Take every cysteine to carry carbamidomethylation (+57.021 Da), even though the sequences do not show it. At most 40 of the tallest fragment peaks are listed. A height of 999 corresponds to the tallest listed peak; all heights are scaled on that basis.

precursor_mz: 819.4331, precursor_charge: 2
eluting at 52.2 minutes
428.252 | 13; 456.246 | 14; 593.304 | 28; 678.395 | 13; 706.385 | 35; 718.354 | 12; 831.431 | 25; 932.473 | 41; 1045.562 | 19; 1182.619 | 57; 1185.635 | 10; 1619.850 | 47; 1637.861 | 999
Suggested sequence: VGEGIHLTLNENSVR (90%)
Elemental formula: C69H116N22O24
Precursor error: -1.0 ppm
Share of listed intensity explained: 96%
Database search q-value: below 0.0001
Order not fixed by the main ion series: V1-I5, N10-R15
Fragment annotation:
428.252 | 13 [a5]; 456.246 | 14 [b5]; 593.304 | 28 [b6]; 678.395 | 13 [a7]; 706.385 | 35 [b7]; 718.354 | 12 [y6]; 831.431 | 25 [y7]; 932.473 | 41 [y8]; 1045.562 | 19 [y9]; 1182.619 | 57 [y10]; 1185.635 | 10 [unassigned]; 1619.850 | 47 [unassigned]; 1637.861 | 999 [precursor]

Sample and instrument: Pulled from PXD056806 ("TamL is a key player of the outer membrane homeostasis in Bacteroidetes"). Derived from Flavobacterium johnsoniae. Sample conditions: medium: CYE medium. The sample was digested using trypsin. The spectra were recorded on timsTOF Pro.